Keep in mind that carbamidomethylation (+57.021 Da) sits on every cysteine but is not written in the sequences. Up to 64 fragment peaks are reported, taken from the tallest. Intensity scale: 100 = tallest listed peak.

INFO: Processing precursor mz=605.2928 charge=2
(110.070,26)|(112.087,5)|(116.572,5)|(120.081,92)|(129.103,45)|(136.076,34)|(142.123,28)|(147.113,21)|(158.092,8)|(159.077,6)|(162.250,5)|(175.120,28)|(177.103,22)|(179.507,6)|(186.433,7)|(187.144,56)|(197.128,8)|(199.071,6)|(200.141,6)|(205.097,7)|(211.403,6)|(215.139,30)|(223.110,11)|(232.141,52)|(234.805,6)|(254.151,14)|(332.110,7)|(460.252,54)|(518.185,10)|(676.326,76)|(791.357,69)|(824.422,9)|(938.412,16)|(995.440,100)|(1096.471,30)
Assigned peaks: y1 = 175.120, y2 = 232.141, y4 = 460.252, y6 = 676.326, y7 = 791.357, y8 = 938.412, y9 = 995.440, y10 = 1096.471, b2 = 215.139, y1-17 = 158.092, b2-18 = 197.128, b3-18 = 254.151, a2 = 187.144, TG internal = 159.077, GF-28 internal = 177.103, GF internal = 205.097, DTD internal = 332.110, imm(R-17) = 112.087, imm(F) = 120.081
Match: ITGFDTDVEGR, confident, 99%
Theoretical neutral mass: 1208.5673 Da; Precursor mass error: +3.1 ppm; Cleavages seen: 8 of 10; Measured neutral mass: 1208.571 Da; Order taken from the database: T6-D7, V8-E9

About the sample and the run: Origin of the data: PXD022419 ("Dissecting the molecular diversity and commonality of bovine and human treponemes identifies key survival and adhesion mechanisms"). The sample: organism: Treponema pedis; material: cell pellet. Proteins were subjected to digestion with trypsin. Mass spectrometer: Q Exactive.